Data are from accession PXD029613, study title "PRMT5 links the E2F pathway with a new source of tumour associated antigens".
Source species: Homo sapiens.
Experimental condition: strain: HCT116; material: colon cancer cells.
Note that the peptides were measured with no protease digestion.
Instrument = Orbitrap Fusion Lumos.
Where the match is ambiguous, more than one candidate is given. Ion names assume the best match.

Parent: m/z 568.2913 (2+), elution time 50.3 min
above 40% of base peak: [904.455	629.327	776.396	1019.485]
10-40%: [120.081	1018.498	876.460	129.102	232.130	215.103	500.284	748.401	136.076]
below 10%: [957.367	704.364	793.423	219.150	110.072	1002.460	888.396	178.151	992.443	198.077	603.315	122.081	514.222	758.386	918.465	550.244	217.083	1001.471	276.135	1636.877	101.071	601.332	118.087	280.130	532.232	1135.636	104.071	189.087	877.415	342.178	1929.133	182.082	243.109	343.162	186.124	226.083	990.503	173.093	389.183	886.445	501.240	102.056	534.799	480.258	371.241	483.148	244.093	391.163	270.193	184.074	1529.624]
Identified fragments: 101.071 -> imm. Q, 102.056 -> imm. E, 118.087 -> y1+, 120.081 -> imm. F, 215.103 -> y2-NH3+, 232.130 -> y2+, 243.109 -> int QN, 270.193 -> b2+, 276.135 -> int FQ, 342.178 -> y3-H2O+, 343.162 -> y3-NH3+, 371.241 -> b3+, 500.284 -> b4+, 501.240 -> b8-NH3++, 601.332 -> a5+, 629.327 -> b5+, 748.401 -> a6+, 758.386 -> b6-H2O+, 776.396 -> b6+, 876.460 -> a7+, 886.445 -> b7-H2O+, 904.455 -> b7+, 990.503 -> a8+, 1001.471 -> b8-NH3+, 1018.498 -> b8+
Possible identities:
- RLTEEFQNV (confidence 0.99)
Mods: none
Chemical formula: C49H78N14O17
Calculated monoisotopic mass: 1134.5669 Da
Backbone bonds with an ion: 7 of 8
Neutral mass: 1134.568 Da